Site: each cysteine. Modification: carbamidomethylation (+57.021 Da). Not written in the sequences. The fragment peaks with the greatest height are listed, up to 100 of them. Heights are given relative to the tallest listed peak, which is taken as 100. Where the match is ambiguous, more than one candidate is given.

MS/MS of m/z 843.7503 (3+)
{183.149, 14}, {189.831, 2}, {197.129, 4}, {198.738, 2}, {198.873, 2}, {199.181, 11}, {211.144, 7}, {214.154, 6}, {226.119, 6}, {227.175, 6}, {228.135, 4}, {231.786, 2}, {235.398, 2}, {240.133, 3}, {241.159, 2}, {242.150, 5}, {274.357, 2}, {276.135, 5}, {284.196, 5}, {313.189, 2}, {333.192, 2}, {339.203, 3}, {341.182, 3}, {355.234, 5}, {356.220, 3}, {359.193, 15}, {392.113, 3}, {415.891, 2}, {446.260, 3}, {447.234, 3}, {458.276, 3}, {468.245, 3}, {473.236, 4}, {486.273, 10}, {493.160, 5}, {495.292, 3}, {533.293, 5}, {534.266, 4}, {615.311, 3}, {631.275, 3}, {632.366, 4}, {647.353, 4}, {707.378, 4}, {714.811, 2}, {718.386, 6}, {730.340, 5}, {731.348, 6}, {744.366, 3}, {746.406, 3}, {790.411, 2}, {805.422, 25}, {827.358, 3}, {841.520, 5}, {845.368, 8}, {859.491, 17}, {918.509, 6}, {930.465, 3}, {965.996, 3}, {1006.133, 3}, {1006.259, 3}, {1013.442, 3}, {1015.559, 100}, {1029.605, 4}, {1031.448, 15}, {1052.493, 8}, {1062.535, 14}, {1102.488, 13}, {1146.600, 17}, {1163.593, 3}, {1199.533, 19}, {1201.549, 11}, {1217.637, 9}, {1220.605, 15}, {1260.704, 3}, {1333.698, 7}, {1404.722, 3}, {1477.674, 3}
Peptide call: LIEFGFTDEM[+15.9949]IAMPISALSGGWK
Confidence in the match: 0.99
Next best: none in contention
Modifications: oxidation on M10
Chemical formula: C116H177N25O34S2
Monoisotopic mass: 2528.2331 Da
Error: -1.6 ppm
Intensity explained: 51%
Bonds covered: 15 of 22
Observed mass: 2528.229 Da
Peak labels:
PI-CO internal 183.149
a2 199.181
PI internal 211.144
b2 227.175
y2 333.192
b3 356.220
SALS internal 359.193
DEM[+15.9949] internal 392.113
y4 447.234
TDEM[+15.9949] internal 493.160
y5 534.266
y6 647.353
b6 707.378
y7 718.386
b7-H2O 790.411
y8 805.422
y9 918.509
y10 1015.559
b9 1052.493
y11 1146.600
b10 1199.533
y12 1217.637

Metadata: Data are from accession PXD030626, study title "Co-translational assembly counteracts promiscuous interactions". Organism: Saccharomyces cerevisiae. Strep-Tactin affinity pull-down eluates reduced (TCEP), alkylated (IAA), S-trap tryptic digestion, OASIS desalting; nano-LC C18 (50 cm) 90 min gradient, data-dependent HCD on Orbitrap Fusion Lumos. Experimental condition: material: affinity pull-down eluate. Digested with trypsin. The data come from Orbitrap Fusion Lumos. Peaks come from MaxQuant's processed lists, in which most multiply charged fragments are given as 1+.